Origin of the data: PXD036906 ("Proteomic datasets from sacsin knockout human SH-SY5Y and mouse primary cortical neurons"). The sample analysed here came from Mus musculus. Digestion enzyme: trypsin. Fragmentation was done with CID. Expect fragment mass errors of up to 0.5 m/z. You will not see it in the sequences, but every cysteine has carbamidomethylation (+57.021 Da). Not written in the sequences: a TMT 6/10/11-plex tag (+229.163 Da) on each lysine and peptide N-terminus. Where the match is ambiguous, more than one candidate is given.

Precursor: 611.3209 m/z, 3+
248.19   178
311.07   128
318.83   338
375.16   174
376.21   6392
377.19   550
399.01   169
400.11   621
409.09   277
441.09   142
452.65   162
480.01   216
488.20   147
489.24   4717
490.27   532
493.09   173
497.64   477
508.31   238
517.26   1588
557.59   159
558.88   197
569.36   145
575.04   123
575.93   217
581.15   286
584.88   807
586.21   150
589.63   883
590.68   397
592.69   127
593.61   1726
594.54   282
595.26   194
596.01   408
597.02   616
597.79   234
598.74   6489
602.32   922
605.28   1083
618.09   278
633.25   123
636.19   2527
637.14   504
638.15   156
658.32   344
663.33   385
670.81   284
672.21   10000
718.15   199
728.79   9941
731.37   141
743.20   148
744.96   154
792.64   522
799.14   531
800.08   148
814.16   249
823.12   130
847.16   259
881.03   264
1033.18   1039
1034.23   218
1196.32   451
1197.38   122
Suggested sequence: SNTGEEGEYFLK
Confidence in the match: 99%
Modified residues: only the fixed ones
Protein: RNA-binding protein Nova-2 (Nova2, A0A1W2P872)
Residues: 25-36
Precursor neutral mass: 1830.941 Da
Ions assigned: 318.83 y3++, 376.21 y1+, 377.19 y1+ M+1, 400.11 y4++, 489.24 y2+, 490.27 y2+ M+1, 517.26 b8++, 589.63 b9-H2O++, 598.74 b9++, 605.28 parent-H2O+++, 636.19 y3+, 637.14 y3+ M+1, 663.33 b10-H2O++, 672.21 b10++, 728.79 b11++, 799.14 y4+, 800.08 y4+ M+1, 847.16 b6+, 1033.18 b8+, 1034.23 b8+ M+1, 1196.32 b9+, 1197.38 b9+ M+1